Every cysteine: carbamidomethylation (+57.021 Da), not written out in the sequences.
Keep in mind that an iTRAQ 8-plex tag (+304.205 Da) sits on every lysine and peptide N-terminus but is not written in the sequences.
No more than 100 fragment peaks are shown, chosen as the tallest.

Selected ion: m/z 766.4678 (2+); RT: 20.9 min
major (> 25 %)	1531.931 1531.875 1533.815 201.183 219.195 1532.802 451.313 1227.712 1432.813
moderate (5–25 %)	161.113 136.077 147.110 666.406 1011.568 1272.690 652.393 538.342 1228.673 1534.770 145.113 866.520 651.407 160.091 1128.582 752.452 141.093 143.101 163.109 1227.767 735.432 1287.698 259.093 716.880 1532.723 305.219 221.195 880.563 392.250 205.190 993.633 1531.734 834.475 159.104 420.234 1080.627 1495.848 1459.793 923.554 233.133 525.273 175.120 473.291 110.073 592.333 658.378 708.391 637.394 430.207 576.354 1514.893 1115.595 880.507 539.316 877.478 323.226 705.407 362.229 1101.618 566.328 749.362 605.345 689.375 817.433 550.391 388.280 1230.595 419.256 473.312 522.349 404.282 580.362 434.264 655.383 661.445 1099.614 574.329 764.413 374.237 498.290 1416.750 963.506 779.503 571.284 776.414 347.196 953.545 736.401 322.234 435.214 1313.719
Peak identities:
- y(1), 451.313
- y(2), 538.342
- y(4), 666.406
- y(5), 779.503
- y(7), 993.633
- b(1), 392.250
- b(2), 539.316
- b(3), 652.393
- b(5), 866.520
- b(6), 923.554
- b(4)-H2O, 735.432
- precursor, 1531.931
Best match: SFLTIGASK
How sure: high
Formula: C56[13C]14H118N16[15N]2O19
Error: -1.3 ppm
Share of listed intensity explained: 20%
Backbone bonds with an ion: 8 of 8
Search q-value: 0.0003
Measured neutral mass: 1530.921 Da

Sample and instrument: The analysed material came from Arachis hypogaea. Sample conditions: run type: fraction series; material: shell; extract: high-pH reversed-phase peptide fraction; itraq channels: mixed treatment conditions. Proteolysis was carried out with trypsin. Instrument = TripleTOF 5600.